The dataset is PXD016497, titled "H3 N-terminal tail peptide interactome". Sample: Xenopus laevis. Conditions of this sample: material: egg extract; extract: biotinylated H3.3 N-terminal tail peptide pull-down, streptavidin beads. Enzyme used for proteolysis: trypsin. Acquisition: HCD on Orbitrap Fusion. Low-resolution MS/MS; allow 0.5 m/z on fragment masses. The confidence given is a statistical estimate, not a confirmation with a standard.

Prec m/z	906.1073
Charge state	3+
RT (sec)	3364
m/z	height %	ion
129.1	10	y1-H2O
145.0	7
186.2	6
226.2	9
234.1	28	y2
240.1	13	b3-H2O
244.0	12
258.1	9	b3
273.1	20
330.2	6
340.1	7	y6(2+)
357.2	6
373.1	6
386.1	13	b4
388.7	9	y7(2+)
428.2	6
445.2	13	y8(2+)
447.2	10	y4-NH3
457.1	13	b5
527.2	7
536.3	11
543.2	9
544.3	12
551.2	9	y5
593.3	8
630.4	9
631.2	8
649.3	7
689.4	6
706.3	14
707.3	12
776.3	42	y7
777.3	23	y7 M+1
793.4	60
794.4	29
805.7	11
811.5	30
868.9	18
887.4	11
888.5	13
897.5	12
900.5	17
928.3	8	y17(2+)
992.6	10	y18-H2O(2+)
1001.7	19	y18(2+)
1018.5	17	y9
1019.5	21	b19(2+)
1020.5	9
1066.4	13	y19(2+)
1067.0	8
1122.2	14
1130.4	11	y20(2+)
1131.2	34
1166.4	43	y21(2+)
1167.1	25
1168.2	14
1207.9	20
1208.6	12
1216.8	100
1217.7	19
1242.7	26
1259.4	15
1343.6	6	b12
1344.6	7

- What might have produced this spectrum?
  - [Acetyl]-ASGQAEEFRPVELGGQELPKSDDSK 0.99